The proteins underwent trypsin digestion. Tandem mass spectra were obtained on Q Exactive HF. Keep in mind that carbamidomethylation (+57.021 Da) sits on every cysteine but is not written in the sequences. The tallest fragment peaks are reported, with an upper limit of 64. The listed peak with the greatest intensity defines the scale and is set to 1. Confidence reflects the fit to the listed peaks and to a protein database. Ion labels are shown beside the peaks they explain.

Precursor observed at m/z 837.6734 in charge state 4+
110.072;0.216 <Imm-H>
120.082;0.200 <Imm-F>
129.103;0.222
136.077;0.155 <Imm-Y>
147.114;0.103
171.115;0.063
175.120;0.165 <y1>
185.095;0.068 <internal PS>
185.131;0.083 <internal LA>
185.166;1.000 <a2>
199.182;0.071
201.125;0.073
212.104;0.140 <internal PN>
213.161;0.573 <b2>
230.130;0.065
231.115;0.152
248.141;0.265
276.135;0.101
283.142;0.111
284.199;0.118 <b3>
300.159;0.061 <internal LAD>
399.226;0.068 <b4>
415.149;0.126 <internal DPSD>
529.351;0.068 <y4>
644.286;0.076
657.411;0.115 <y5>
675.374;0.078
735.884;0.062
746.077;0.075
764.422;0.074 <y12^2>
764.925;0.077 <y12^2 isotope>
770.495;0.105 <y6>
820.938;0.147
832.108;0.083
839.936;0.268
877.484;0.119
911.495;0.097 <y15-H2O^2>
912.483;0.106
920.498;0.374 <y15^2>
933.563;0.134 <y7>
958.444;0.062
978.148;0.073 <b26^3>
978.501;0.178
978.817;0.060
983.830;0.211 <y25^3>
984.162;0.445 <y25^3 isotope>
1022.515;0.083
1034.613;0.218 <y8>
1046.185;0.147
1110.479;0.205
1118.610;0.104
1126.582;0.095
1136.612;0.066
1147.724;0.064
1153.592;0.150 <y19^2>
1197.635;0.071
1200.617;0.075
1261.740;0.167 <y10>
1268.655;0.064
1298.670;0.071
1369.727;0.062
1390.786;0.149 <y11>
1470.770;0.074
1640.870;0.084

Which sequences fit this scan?
VLADPSDDTKGFFDPNTHENLTYLQLLQR [99%]

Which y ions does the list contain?
y1, y4, y5, y6, y7, y8, y10, y11, y12, y15, y19 and y25.

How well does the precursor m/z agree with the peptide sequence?
m/z calculated: 837.6690. Resulting error: +5.2 ppm.